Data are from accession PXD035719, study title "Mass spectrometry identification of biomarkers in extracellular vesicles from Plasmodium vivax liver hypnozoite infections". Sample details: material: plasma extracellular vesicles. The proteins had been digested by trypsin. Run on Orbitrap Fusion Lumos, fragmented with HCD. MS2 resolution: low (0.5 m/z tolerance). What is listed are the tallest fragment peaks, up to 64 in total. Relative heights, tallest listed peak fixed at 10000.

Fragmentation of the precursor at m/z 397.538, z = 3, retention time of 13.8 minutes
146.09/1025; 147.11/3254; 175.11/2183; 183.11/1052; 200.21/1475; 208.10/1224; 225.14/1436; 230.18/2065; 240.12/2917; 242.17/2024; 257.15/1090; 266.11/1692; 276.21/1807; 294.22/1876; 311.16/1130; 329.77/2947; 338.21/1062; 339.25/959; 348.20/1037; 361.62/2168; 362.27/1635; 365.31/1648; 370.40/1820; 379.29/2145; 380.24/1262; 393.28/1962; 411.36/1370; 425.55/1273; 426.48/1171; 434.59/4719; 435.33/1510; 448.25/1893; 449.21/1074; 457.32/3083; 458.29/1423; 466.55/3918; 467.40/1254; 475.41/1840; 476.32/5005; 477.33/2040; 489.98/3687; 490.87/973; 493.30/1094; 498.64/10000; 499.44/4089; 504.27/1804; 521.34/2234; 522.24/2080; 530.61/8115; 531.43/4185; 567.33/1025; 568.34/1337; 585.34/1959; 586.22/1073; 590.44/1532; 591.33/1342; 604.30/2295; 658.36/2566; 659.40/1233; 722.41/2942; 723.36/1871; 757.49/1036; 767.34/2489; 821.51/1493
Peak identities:
y1 +K: 147.11
y2 +M[+15.9949]: 294.22
y3 +Y: 457.32
y4 +Q: 585.34
y5 +H: 722.41
y5++: 361.62
y6 +V: 821.51
y6++: 411.36
y7++ +Q: 475.41
b2 +LQ: 242.17
b3 +Q: 370.40
y2-H2O: 276.21
b2-NH3: 225.14
Candidate: LQQVHQYM[+15.9949]K (confident)
Modified residues: oxidation on M8 | Formula: C52H83N15O15S | Bond coverage: 7 of 8 | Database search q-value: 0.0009 | Measured neutral mass: 1189.592 Da | Order not shown by the fragments: L1-Q2